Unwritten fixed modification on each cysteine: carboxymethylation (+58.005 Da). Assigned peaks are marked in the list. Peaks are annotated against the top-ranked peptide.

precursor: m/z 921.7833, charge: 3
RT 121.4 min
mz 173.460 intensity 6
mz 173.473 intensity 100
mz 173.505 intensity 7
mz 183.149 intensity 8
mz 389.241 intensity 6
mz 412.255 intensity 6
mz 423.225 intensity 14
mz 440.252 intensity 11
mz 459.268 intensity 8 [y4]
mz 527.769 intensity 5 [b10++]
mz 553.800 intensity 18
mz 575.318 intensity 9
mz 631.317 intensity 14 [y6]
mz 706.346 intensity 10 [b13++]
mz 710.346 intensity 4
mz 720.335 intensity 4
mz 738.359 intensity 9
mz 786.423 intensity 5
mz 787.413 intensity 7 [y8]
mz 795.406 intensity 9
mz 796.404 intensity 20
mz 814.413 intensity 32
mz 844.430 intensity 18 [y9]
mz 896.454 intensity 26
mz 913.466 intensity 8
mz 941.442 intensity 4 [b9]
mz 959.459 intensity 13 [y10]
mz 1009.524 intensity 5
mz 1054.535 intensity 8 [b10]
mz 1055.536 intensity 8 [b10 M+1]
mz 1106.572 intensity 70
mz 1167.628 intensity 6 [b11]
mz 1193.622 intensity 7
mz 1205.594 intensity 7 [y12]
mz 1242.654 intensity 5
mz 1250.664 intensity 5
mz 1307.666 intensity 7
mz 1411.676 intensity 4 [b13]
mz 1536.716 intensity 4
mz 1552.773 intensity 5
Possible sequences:
  AQALDRDGNLIEDFVFDGGVGDIGNR (prob. 90%)
Formula: C118H183N35O42; Theoretical neutral mass: 2762.3260 Da; Error: +0.8 ppm; Bonds covered: 10 of 25; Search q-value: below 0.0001; Observed mass: 2762.328 Da; Stretches of unproven order: A1-N9, E12-D13, V15-F16, G19-V20, G21-D22, I23-R26

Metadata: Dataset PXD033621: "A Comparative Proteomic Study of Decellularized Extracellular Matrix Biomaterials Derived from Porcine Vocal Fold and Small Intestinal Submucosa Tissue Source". The material is from Sus scrofa. Experimental condition: material: vocal fold; treatment: native (not decellularized). Proteolysis: trypsin. Tandem mass spectra were obtained on Orbitrap Fusion.